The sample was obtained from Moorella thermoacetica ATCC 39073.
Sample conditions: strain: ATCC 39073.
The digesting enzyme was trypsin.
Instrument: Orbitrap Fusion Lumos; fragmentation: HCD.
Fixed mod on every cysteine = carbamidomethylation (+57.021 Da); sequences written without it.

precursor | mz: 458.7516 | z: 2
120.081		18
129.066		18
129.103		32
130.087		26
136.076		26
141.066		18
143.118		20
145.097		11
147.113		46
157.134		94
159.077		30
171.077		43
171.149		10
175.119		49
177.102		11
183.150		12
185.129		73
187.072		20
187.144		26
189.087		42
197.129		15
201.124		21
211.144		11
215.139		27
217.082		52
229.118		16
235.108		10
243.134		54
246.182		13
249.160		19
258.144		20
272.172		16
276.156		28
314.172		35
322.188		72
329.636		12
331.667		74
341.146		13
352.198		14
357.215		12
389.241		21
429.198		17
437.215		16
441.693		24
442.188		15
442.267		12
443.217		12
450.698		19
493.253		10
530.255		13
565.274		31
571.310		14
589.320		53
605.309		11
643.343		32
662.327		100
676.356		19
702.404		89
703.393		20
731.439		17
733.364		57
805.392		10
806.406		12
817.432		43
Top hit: GEELIEVK 90%
Theoretical neutral mass: 915.4913 Da | Share of listed intensity explained: 11% | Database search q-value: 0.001 | Protein match: SLH domain-containing protein (Moth_2145, Q2RGK4) | Position in protein: 147-154 | Organism: Moorella thermoacetica
Assigned peaks:
129.10	y1-H2O
130.09	y1-NH3
147.11	y1
159.08	a2
187.07	b2
246.18	y2
357.22	y3-H2O
429.20	b4
Likely co-fragmented peptide: ALAPQDFR (2+, m/z 459.25): y1 175.12, b2 185.13, y2 322.19, y3 437.22, y4 565.27, y5 662.33, y6 733.36